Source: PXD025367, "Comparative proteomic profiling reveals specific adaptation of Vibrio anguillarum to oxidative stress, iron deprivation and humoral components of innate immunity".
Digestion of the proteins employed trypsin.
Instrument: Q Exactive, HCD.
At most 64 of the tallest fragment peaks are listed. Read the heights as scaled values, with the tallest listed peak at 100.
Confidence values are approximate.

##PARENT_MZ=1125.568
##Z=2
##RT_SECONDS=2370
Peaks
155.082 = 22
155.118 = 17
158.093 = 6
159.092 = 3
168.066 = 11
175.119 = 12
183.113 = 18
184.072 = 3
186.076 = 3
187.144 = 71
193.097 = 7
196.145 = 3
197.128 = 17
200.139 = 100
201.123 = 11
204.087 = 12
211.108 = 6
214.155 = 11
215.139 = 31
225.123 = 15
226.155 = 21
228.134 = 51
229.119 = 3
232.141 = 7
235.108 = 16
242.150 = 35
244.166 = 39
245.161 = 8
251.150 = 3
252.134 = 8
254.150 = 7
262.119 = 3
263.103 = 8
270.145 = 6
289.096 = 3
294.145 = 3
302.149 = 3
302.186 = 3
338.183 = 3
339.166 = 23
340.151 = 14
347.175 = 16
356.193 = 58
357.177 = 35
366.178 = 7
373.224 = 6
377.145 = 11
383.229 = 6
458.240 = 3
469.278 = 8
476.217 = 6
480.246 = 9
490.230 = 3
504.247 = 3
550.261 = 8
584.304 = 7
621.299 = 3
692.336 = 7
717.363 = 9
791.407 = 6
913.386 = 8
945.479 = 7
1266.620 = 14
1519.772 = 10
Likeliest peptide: NIQLDFPGVPSHLDAAVECPK
Certainty: very strong
PTMs: none; Chemical formula: C100H156N26O31S; Theoretical neutral mass: 2249.1151 Da; Backbone bonds with an ion: 10 of 20; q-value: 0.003; Neutral mass: 2249.121 Da
Ion assignments: 200.139 = a2+ | 211.108 = b2-NH3+ | 226.155 = y2-H2O+ | 228.134 = b2+ | 242.150 = int(AAV) | 244.166 = y2+ | 254.150 = int(PGV) | 302.149 = int(FPG) | 338.183 = b3-H2O+ | 339.166 = b3-NH3+ | 347.175 = y3+ | 356.193 = b3+ | 357.177 = int(QLD) | 366.178 = int(HLD) | 469.278 = b4+ | 476.217 = y4+ | 504.247 = int(QLDF) | 550.261 = int(PSHLD) | 584.304 = b5+ | 621.299 = int(PSHLDA) | 717.363 = y7+ | 945.479 = y9+ | 1266.620 = y12+